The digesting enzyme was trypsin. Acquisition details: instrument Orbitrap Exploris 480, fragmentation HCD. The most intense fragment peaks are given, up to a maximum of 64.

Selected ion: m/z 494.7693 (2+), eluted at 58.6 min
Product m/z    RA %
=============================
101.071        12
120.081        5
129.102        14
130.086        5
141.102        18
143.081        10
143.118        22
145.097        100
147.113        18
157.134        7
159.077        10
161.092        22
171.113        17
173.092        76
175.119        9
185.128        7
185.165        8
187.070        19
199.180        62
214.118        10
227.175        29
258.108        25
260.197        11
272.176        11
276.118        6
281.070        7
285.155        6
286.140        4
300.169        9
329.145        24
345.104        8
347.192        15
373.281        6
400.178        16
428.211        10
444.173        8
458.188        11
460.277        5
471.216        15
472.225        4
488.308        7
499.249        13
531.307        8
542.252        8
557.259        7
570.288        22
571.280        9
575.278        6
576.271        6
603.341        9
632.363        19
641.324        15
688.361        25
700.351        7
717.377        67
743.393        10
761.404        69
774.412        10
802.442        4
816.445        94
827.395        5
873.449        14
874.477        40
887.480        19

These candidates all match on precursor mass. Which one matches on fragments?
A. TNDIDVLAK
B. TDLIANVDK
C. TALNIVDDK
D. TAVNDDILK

D = TAVNDDILK.

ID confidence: 99%
What each peak is: y1-H2O (129.102), y1-NH3 (130.086), a2 (145.097), y1 (147.113), b2 (173.092), y2 (260.197), internal AVN (285.155), internal VND (329.145), internal NDD (345.104), y3 (373.281), internal VNDD (444.173), internal NDDI (458.188), y4 (488.308), y6-NH3 (700.351), y6 (717.377), y7 (816.445), y8 (887.480)
Further peaks fit a co-eluting peptide: ILETAIAEK, 2+, precursor 494.29. Ions: b2 (227.175), y3 (347.192), y4 (460.277), y6 (632.363), y7 (761.404)